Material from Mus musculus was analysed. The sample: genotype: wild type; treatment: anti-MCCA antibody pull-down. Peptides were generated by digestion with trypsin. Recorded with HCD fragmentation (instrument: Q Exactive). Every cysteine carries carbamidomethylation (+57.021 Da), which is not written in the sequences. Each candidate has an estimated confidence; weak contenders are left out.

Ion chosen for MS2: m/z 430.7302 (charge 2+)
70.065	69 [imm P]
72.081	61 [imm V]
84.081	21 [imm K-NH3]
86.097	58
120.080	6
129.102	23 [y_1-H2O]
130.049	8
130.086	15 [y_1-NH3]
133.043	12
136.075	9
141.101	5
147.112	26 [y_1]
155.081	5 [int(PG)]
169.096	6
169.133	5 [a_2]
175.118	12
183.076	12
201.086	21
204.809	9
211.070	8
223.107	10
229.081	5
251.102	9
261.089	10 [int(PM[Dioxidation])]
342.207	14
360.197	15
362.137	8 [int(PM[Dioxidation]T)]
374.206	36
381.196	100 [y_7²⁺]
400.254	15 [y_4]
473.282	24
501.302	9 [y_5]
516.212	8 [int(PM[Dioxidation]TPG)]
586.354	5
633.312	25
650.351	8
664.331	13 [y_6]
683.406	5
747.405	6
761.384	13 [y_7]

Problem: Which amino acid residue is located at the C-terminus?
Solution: Lysine (K)

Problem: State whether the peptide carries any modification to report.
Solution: Yes, dioxidation on M3.

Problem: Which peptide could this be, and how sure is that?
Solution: VPM[Dioxidation]TPGVK
Estimated probability: 90%
Not ruled out: n/a

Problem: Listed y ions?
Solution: y1, y4, y5, y6 and y7.

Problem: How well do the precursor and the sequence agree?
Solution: Calculated m/z 430.7309 implies an error of -1.7 ppm.

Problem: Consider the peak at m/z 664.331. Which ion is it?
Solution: Identity of m/z 664.331: y_6 - the last 6 residues (MTPGVK), charge 1+.